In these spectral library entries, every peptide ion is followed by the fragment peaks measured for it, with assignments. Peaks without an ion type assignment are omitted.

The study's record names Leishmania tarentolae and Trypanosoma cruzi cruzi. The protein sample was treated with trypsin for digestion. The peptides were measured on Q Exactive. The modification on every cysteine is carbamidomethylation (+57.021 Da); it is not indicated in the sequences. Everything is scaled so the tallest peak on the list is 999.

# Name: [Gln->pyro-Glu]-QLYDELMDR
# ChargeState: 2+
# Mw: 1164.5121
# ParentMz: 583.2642
m/z (Th)   Rel. Int.  label
================================
84.045     50         a1
86.097     99         immonium L/I
102.056    22         immonium E
136.076    999        immonium Y
158.093    14         y1-NH3
175.119    155        y1
197.129    93         a2
207.114    11         b2-H2O
217.081    12         int DE-CO
225.124    18         b2
245.077    124        int DE
251.102    27         int YD-CO
273.119    26         y2-NH3
279.098    169        int YD
290.146    113        y2
358.162    16         int DEL
360.193    17         a3
388.187    33         b3
404.157    16         y3-NH3
408.140    51         int YDE
421.187    195        y3
475.223    14         a4
503.214    67         b4
534.271    152        y4
645.304    46         y5-H2O
663.315    137        y5
760.331    14         y6-H2O
778.341    225        y6
923.389    14         y7-H2O
941.398    29         y7
P(correct): 99%

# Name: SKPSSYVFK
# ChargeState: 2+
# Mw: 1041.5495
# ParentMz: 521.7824
m/z (Th)   Rel. Int.  label
================================
84.081     107        immonium K-NH3
120.081    14         immonium F
129.103    999        y1-H2O
130.087    18         y1-NH3
136.076    18         immonium Y
147.113    33         y1
198.124    50         b2-H2O
199.108    23         b2-NH3
216.135    126        b2
254.113    17         int PSS-H2O
272.124    12         int PSS
294.182    32         y2
393.251    22         y3
435.189    50         int PSSY
534.255    47         int PSSYV
643.346    15         y5
681.323    15         int PSSYVF
730.373    26         y6
827.431    196        y7
P(correct): 99%

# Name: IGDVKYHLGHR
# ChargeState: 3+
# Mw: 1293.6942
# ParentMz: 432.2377
m/z (Th)   Rel. Int.  label
================================
110.072    133        immonium H
171.112    165        b2
175.119    387        y1
310.171    151        y5^2+
369.199    520        y3
455.754    461        y7^2+
482.282    305        y4
505.290    614        y8^2+
562.801    190        y9^2+
591.313    999        y10^2+
619.345    681        y5
782.399    643        y6
P(correct): 99%